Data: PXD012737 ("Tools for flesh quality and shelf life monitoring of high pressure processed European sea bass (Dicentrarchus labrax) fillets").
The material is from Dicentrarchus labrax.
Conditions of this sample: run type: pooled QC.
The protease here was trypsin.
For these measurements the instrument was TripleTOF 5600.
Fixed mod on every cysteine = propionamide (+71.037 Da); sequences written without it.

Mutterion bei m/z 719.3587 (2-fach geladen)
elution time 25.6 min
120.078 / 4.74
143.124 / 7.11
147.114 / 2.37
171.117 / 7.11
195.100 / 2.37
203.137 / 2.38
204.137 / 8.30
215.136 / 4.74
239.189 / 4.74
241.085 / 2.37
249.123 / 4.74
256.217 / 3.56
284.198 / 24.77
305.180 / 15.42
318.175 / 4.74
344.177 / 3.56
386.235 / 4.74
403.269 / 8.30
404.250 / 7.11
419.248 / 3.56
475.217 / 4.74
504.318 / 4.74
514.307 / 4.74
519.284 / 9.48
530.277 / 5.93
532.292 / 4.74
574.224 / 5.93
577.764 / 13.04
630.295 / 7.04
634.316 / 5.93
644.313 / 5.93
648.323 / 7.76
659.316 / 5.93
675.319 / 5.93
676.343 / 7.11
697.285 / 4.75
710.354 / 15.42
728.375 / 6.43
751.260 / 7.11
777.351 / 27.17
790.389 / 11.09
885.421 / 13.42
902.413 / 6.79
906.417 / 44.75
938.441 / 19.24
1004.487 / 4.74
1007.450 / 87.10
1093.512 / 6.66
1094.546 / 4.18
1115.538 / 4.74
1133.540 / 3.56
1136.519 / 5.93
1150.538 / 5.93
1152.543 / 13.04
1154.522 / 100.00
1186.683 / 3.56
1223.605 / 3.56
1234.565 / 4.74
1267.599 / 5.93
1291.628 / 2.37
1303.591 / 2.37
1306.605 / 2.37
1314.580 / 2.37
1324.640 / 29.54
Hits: {"IGIFTEEEDVTGK": 0.99}
Chemical formula: C63H100N14O24
Calculated mass: 1436.7035 Da
Precursor error: -0.4 ppm
Measured neutral mass: 1436.703 Da
Fragment ions: 120.078 is F immonium, 147.114 is y1, 204.137 is y2, 249.123 is internal-FT, 284.198 is b3, 305.180 is y3, 386.235 is y4-H2O, 404.250 is y4, 514.307 is b5-H2O, 519.284 is y5, 577.764 is y10^2+, 634.316 is y11^2+, 648.323 is y6, 710.354 is prec-H2O^2+, 777.351 is y7, 790.389 is b7, 906.417 is y8, 1007.450 is y9, 1115.538 is b10-H2O, 1133.540 is b10, 1136.519 is y10-H2O, 1154.522 is y10, 1234.565 is b11, 1267.599 is y11, 1291.628 is b12, 1306.605 is y12-H2O, 1324.640 is y12